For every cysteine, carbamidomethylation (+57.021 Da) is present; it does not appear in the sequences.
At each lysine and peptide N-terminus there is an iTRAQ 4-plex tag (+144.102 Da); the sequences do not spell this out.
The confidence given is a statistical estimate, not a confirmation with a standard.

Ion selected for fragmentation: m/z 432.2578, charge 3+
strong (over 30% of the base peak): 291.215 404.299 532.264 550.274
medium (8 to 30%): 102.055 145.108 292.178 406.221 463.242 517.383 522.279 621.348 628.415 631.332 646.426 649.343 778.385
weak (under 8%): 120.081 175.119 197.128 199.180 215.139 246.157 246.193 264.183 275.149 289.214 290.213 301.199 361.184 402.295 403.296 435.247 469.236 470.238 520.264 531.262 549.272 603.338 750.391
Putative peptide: FGGGSVELLK [99%]
Modifications: only the fixed ones; Monoisotopic mass: 1293.7536 Da; Explained intensity: 87%; Source protein: Trifunctional enzyme subunit alpha, mitochondrial (Hadha, Q8BMS1); Position in protein: 611-620; Species: Mus musculus; Observed mass: 1293.752 Da; Stretches of unproven order: none
Matched peaks: 291.215 = y1 | 404.299 = y2 | 550.274 = b5 | 532.264 = b5-H2O | 463.242 = b4 | 517.383 = y3 | 522.279 = a5 | 778.385 = b7 | 649.343 = b6 | 631.332 = b6-H2O | 102.055 = Imm-E | 621.348 = a6 | 145.108 = cleaved tag | 292.178 = b1 | 406.221 = b3 | 628.415 = y4-H2O | 646.426 = y4 | 750.391 = a7 | 120.081 = Imm-F | 264.183 = a1 | 435.247 = a4

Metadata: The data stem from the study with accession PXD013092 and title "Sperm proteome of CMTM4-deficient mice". Source organism: Mus musculus. Sample details: material: sperm; itraq mix: Cmtm4 knockout and wild type. enzyme=trypsin. Measurements were performed with Q Exactive as the instrument.